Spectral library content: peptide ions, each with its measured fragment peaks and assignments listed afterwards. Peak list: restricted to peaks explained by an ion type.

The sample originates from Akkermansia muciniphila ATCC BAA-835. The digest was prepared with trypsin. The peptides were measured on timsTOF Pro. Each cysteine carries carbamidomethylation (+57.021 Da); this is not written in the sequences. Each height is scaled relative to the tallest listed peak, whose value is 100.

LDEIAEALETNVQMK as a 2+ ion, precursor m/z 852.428
330.170 11 a3
358.160 47 b3
406.212 19 y3
429.196 11 int(DEIA)
471.245 27 b4
514.283 26 a5
542.279 42 b5
619.324 26 y5
671.326 22 b6
720.366 62 y6
724.349 23 b7-H2O
849.409 100 y7
962.493 58 y8
1033.521 18 y9
Match probability: 99%

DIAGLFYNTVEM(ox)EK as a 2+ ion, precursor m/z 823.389
201.125 5 a2
216.099 5 int(NT)
229.119 18 b2
300.154 18 b3
318.181 4 int(GLF)
329.180 4 a4
357.179 100 b4
423.187 10 y3
442.264 41 a5
470.261 49 b5
534.223 13 y4-H2O
552.232 23 y4
588.761 22 y9(2+)
617.324 33 b6
688.352 4 y6-CH4SO
700.819 4 y12-NH3(2+)
752.345 22 y6
762.376 6 b7-H2O
780.386 10 b7
814.881 8 precursor-NH3(2+)
866.388 47 y7
965.454 15 y8-CH4SO
977.470 9 b9-H2O
1029.453 80 y8
1176.521 48 y9
1289.601 14 y10
1346.635 8 y11
1417.656 26 y12
1645.775 19 precursor
Match probability: 99%

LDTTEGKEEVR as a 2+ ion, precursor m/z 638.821
274.189 1 y2
413.201 3 b4-H2O
532.271 5 y4
660.368 1 y5
700.359 1 y6-NH3
717.387 12 y6
846.429 6 y7
947.478 7 y8
1030.513 2 y9-H2O
1048.525 16 y9
1163.552 12 y10
1276.636 100 precursor
Match probability: 99%